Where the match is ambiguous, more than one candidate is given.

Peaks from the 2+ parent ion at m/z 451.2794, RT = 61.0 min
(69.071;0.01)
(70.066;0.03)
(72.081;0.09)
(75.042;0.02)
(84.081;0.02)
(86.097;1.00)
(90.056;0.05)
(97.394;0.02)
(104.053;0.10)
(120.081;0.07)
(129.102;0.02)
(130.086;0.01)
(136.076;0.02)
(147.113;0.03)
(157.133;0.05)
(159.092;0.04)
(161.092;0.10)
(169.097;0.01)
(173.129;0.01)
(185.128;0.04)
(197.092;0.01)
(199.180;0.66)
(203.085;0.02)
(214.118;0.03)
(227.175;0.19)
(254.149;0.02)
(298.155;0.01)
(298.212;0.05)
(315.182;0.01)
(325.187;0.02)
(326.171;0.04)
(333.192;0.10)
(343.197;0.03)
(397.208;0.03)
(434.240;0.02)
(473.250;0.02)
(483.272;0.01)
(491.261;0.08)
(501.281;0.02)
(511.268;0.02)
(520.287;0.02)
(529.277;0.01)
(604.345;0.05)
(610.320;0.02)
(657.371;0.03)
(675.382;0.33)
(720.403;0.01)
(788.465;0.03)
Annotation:
147.113: y1 +K
333.192: y2 +W
434.240: y3 +T
491.261: y4 +G
604.345: y5 +L
675.382: y6 +A
788.465: y7 +I
227.175: b2 +LI
298.212: b3 +A
129.102: y1-H2O
130.086: y1-NH3
315.182: y2-H2O
473.250: y4-H2O
657.371: y6-H2O
199.180: a2
157.133: IA-CO internal
185.128: IA internal
343.197: ALGT internal
84.081: imm K-NH3
86.097: imm L/I
159.092: imm W
Assignment: LIALGTWK
Match confidence: 0.99
PTMs: none
Molecular formula: C44H72N10O10
Calculated mass: 900.5433 Da
Precursor error: +1.1 ppm
Intensity explained: 77%
Backbone bonds with an ion: 7 of 7
Protein: NADP-dependent oxidoreductase domain-containing protein (PLOB_00000505, A0ABN8MSU9)
Organism: Porites lobata
Neutral mass: 900.544 Da
Termini: one end was not made by the enzyme
Residues the ladder does not order: none

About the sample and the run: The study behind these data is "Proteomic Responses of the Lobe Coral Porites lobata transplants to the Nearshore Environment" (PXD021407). Species: Porites lobata. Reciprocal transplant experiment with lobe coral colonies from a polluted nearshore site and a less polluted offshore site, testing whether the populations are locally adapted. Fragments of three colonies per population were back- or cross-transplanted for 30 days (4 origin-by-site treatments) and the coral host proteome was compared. The sample: material: coral fragment; extract: host S9 post-mitochondrial protein fraction, tryptic digest. Protein digestion was performed with trypsin. Fragmentation was carried out by HCD, with Q Exactive as the instrument.